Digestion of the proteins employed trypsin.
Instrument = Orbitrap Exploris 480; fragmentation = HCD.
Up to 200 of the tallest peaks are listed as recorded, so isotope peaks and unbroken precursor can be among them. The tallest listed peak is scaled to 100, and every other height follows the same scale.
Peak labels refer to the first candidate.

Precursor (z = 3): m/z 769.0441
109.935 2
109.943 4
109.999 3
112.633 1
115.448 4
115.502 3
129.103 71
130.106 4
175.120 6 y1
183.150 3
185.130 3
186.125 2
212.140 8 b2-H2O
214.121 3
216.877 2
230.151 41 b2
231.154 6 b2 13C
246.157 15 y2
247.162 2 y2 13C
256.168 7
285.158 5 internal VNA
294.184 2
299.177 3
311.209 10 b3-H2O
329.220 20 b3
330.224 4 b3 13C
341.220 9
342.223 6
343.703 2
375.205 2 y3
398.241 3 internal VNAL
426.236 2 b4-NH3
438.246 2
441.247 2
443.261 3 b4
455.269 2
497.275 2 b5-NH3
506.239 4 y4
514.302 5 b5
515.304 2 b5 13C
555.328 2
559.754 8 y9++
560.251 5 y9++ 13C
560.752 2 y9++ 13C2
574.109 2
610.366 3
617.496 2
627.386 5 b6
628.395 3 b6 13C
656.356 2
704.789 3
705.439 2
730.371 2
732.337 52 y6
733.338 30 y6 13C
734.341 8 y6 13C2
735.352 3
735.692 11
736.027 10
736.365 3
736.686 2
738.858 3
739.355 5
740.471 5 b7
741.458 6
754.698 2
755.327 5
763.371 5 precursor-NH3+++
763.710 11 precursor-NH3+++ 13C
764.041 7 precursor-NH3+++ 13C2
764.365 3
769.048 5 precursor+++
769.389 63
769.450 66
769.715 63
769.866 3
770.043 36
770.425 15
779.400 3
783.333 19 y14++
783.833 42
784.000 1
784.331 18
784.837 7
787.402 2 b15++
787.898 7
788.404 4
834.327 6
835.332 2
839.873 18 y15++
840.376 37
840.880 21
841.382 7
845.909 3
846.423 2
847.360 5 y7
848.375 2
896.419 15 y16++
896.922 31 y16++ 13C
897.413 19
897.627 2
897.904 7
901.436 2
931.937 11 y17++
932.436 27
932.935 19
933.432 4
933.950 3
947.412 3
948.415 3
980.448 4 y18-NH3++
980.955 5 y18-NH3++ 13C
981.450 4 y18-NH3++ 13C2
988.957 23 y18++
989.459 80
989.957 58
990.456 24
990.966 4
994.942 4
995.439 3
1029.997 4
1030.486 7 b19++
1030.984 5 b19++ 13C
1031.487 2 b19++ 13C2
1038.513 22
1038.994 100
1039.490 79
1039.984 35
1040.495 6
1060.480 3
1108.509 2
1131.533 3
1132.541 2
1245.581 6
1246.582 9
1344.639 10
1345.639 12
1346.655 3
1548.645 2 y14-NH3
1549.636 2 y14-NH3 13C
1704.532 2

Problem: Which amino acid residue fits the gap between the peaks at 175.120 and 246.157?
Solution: The gap equals 71.037 and corresponds to alanine (A), which has a residue mass of 71.037.

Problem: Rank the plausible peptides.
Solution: TKVNALIGTSSDRDDPEMEAR (firm, 99%)

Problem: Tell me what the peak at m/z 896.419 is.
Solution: The peak at m/z 896.419 is assigned to y16++, which represents the last 16 residues (LIGTSSDRDDPEMEAR), charge 2+.